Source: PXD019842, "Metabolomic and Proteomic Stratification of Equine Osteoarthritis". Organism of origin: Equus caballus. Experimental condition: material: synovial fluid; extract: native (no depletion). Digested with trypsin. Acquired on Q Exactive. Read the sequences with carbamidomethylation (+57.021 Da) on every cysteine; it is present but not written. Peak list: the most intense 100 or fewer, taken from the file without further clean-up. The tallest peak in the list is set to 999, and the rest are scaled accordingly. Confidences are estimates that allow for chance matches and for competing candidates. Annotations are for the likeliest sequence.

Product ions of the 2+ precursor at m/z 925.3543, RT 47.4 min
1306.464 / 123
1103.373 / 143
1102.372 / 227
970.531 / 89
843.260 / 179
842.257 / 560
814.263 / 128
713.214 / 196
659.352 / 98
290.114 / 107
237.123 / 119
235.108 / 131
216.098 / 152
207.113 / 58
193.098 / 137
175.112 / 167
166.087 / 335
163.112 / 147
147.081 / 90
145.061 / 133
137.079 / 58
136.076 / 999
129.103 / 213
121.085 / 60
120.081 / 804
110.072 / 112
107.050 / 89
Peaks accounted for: 136.076 -> immonium Y, 120.081 -> immonium F, 842.257 -> b7, 166.087 -> y1, 1102.372 -> b9, 713.214 -> b6, 843.260 -> b7 iso1, 216.098 -> int. SGA, 1103.373 -> b9 iso1, 145.061 -> int. SG, 814.263 -> a7, 1306.464 -> b11, 237.123 -> y2, 110.072 -> immonium H, 121.085 -> immonium F iso1, 137.079 -> immonium Y iso1
Hits:
1) CACSN(-nh3)HEPYFGYSGAF, probability 35%
Neutral mass: 1848.694 Da